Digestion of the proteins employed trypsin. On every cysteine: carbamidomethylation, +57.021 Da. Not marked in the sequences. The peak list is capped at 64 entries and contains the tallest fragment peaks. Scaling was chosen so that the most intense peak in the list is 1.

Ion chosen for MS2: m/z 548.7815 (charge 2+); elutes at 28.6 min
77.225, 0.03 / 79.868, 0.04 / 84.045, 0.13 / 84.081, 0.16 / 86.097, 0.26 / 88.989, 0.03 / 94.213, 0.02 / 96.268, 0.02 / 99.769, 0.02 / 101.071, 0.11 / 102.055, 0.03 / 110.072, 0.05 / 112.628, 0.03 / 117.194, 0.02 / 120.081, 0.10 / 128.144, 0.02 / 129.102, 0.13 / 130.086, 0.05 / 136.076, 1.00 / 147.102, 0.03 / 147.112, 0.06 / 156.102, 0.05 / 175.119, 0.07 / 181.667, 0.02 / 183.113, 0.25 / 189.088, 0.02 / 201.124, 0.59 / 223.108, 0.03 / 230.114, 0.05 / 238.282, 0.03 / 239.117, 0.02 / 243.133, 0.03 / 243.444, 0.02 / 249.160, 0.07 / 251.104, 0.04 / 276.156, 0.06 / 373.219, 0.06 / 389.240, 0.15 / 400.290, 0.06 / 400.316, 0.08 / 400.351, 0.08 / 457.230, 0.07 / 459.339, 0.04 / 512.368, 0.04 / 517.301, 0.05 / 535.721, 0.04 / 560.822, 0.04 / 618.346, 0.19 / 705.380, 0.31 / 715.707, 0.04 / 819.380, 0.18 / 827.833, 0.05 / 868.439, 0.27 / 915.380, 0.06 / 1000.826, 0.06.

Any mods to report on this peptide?
No modifications to list.

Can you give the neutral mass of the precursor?
The calculation (m/z − 1.00728) × 2 returns 1095.548 Da.

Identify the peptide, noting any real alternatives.
EVYSTQIEK, probability 0.99

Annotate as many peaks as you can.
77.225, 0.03 n/a / 79.868, 0.04 n/a / 84.045, 0.13 imm. E-H2O / 84.081, 0.16 imm. K-NH3 / 86.097, 0.26 imm. L/I / 88.989, 0.03 n/a / 94.213, 0.02 n/a / 96.268, 0.02 n/a / 99.769, 0.02 n/a / 101.071, 0.11 imm. Q / 102.055, 0.03 a1 / 110.072, 0.05 n/a / 112.628, 0.03 n/a / 117.194, 0.02 n/a / 120.081, 0.10 n/a / 128.144, 0.02 n/a / 129.102, 0.13 y1-H2O / 130.086, 0.05 y1-NH3 / 136.076, 1.00 imm. Y / 147.102, 0.03 n/a / 147.112, 0.06 y1 / 156.102, 0.05 n/a / 175.119, 0.07 n/a / 181.667, 0.02 n/a / 183.113, 0.25 n/a / 189.088, 0.02 internal ST / 201.124, 0.59 a2 / 223.108, 0.03 internal YS-CO / 230.114, 0.05 internal TQ / 238.282, 0.03 n/a / 239.117, 0.02 n/a / 243.133, 0.03 internal IE / 243.444, 0.02 n/a / 249.160, 0.07 n/a / 251.104, 0.04 internal YS / 276.156, 0.06 y2 / 373.219, 0.06 n/a / 389.240, 0.15 y3 / 400.290, 0.06 n/a / 400.316, 0.08 n/a / 400.351, 0.08 n/a / 457.230, 0.07 n/a / 459.339, 0.04 n/a / 512.368, 0.04 n/a / 517.301, 0.05 y4 / 535.721, 0.04 n/a / 560.822, 0.04 n/a / 618.346, 0.19 y5 / 705.380, 0.31 y6 / 715.707, 0.04 n/a / 819.380, 0.18 n/a / 827.833, 0.05 n/a / 868.439, 0.27 y7 / 915.380, 0.06 n/a / 1000.826, 0.06 n/a.

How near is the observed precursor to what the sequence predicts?
Calculation gives m/z 548.7797, hence an error of +3.3 ppm.

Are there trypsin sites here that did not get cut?
The peptide contains none.